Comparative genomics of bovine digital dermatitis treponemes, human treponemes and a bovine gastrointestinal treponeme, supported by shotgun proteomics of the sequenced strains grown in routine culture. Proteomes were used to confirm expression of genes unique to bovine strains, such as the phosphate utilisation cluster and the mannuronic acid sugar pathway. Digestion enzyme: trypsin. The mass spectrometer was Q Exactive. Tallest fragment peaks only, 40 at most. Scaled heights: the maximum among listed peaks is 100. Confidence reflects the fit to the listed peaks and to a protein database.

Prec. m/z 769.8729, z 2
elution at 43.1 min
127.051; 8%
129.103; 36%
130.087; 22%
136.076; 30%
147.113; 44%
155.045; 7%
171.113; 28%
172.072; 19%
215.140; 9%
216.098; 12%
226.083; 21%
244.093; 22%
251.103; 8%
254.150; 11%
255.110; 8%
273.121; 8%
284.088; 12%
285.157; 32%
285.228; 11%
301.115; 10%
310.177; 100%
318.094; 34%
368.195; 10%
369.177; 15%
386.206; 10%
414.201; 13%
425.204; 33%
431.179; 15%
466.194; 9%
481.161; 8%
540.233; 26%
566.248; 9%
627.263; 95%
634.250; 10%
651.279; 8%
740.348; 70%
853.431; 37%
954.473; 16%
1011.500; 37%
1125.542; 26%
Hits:
#1 LGNENGTLLSDDYK [very strong, 99%]
Formula: C65H103N17O26; Cleavages seen: 12 of 13; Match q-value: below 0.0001; Observed mass: 1537.731 Da; Residues whose order the peaks leave open: L1-G2
Explained peaks: {"y1-H2O": 129.103, "y1-NH3": 130.087, "immonium Y": 136.076, "y1": 147.113, "b2": 171.113, "int. GN": 172.072, "int. TL": 215.140, "int. NE-CO": 216.098, "int. NE-H2O": 226.083, "int. NE": 244.093, "int. NGT-H2O": 255.110, "int. NGT": 273.121, "b3": 285.157, "int. GNE": 301.115, "y2": 310.177, "int. SDD": 318.094, "a4": 386.206, "b4": 414.201, "y3": 425.204, "int. LSDD": 431.179, "int. SDDY": 481.161, "y4": 540.233, "y5": 627.263, "y6": 740.348, "y7": 853.431, "y8": 954.473, "y9": 1011.500, "y10": 1125.542}